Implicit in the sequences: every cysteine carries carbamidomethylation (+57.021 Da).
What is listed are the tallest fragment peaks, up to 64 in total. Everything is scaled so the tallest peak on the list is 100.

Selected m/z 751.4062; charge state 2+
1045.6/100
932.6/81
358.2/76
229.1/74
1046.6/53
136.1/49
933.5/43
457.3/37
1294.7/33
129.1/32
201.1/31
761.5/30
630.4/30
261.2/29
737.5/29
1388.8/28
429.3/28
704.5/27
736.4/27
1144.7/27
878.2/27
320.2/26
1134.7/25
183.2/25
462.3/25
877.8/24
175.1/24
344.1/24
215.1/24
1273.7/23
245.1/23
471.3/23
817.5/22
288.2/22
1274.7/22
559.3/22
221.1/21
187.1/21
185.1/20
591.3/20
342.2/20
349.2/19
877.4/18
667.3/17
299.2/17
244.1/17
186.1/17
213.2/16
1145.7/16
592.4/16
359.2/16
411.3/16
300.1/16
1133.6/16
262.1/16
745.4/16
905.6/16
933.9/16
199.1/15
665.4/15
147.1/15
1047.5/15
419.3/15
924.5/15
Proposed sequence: IDEVLDLIELSDK [very strong]
Modified residues: none
Molecular formula: C66H112N14O25
Backbone bonds with an ion: 12 of 12
Protein match: Daunorubicin resistance ABC transporter ATPase subunit (Nmar_0475, A9A185)
Protein positions: 116-128
Observed mass: 1500.798 Da
Order not shown by the fragments: none
Fragment matches:
129.1	y1-18
147.1	y1
201.1	a2
229.1	b2
262.1	y2
349.2	y3
358.2	b3
359.2	b3 13C
429.3	a4
457.3	b4
462.3	y4
591.3	y5
667.3	b6-18
704.5	y6
817.5	y7
932.6	y8
933.5	y8 13C
1045.6	y9
1046.6	y9 13C
1144.7	y10
1145.7	y10 13C
1273.7	y11
1274.7	y11 13C
1388.8	y12

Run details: Biological source: Nitrosopumilus maritimus SCM1. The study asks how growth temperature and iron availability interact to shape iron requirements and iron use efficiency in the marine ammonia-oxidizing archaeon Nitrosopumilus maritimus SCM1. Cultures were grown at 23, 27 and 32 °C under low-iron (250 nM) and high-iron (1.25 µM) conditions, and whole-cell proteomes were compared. The peptides result from digestion with trypsin. Instrument = Orbitrap Fusion. Expect fragment mass errors of up to 0.5 m/z.